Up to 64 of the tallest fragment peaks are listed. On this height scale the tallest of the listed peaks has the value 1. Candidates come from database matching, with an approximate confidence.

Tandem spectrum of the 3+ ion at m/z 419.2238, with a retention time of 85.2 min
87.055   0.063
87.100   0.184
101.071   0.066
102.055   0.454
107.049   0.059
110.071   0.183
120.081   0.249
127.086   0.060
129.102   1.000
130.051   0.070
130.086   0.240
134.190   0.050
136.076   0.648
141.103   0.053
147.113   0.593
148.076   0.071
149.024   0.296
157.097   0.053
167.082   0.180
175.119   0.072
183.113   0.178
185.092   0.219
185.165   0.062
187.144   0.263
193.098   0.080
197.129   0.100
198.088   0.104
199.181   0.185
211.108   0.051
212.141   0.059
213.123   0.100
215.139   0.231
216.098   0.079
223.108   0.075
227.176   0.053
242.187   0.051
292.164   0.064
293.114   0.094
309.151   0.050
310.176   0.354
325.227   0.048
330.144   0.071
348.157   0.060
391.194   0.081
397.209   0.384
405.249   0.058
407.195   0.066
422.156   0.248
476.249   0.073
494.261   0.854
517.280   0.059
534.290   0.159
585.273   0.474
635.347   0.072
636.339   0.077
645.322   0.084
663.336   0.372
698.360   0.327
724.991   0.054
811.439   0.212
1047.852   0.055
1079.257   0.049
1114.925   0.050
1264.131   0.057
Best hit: KLYEEVPSYK
Probability correct: 99%
Calculated mass: 1254.6496 Da | Bond coverage: 8 of 9 | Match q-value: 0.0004 | Observed mass: 1254.650 Da
Fragment annotation:
147.113 y1
310.176 y2
397.209 y3
494.261 y4
242.187 b2
405.249 b3
534.290 b4
663.336 b5
129.102 y1-H2O
130.086 y1-NH3
292.164 y2-H2O
476.249 y4-H2O
645.322 b5-H2O
330.144 internal PSY-H2O
348.157 internal PSY
422.156 internal YEE
102.055 immonium E
136.076 immonium Y
Probable co-eluting peptide: INTLLIGHSER [z=3] - y1 175.119, y3 391.194, y5 585.273, y6 698.360, y7 811.439

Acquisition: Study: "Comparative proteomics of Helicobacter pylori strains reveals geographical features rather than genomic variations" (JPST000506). Sample conditions: organism: Helicobacter pylori. Digestion was done with trypsin.